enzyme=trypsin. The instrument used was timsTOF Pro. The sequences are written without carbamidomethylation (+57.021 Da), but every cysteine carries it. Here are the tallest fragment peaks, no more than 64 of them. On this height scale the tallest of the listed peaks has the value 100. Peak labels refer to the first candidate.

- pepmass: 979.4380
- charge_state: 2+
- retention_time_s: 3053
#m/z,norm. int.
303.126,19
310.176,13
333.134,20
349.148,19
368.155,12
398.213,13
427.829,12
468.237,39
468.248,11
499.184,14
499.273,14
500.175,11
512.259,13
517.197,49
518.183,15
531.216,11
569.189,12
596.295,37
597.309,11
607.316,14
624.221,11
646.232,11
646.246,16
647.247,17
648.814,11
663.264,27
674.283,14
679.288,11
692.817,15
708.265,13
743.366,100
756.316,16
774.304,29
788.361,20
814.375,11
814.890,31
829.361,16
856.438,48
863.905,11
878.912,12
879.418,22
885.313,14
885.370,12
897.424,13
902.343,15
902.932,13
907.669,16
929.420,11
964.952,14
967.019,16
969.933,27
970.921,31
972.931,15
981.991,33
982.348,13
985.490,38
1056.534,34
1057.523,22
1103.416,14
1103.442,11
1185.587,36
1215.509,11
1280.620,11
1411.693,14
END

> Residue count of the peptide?
The peptide has 16 residues.

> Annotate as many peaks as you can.
303.126 is a3 | 310.176 is y2 | 468.248 is y4 | 499.184 is b4-H2O | 500.175 is b4-NH3 | 517.197 is b4 | 531.216 is SQWE internal | 596.295 is y5 | 646.246 is b5 | 743.366 is y6 | 774.304 is b6 | 970.921 is parent-NH3^2 | 985.490 is y8 | 1056.534 is y9 | 1215.509 is b10

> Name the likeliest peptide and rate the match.
* DSQWEQQAEIFQASYK: 99%

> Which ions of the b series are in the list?
b4, b5, b6 and b10.